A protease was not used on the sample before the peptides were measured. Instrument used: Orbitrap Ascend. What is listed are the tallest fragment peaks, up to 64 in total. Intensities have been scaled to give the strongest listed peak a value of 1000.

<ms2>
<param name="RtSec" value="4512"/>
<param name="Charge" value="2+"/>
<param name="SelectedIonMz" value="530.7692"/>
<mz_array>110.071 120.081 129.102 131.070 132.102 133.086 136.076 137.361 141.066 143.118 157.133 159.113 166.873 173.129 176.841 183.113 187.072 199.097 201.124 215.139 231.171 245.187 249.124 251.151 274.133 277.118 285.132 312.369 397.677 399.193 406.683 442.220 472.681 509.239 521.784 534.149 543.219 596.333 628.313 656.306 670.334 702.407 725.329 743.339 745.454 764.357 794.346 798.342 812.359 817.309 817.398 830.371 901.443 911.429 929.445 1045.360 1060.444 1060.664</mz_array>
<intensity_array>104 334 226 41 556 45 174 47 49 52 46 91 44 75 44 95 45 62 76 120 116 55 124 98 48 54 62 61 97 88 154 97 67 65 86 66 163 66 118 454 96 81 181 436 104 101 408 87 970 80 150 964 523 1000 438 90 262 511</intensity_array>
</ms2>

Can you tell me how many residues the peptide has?
Its length is 9 residues.

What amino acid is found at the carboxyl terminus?
Leucine or isoleucine (L/I).

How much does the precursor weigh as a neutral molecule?
1059.524 Da, found by subtracting 1.00728 from the m/z and multiplying the difference by 2.

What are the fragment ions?
132.102 y1 | 231.171 y2 | 277.118 b2 | 543.219 b4 | 656.306 b5 | 743.339 b6 | 830.371 b7 | 929.445 b8 | 725.329 b6-H2O | 812.359 b7-H2O | 406.683 b7-H2O++ | 911.429 b8-H2O | 249.124 a2 | 628.313 a5 | 901.443 a8 | 173.129 internal IS-CO | 183.113 internal IS-H2O | 201.124 internal IS | 251.151 internal HI | 509.239 internal EEHI | 110.071 imm(H) | 120.081 imm(F)

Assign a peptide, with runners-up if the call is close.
{"FEEHISSVL": "very strong, 99%"}

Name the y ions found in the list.
y1 and y2.

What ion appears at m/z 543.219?
That peak, m/z 543.219, is b4: the first 4 residues (FEEH), charge 1+.

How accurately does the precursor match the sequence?
Theoretical m/z = 530.7691, thus error = +0.2 ppm.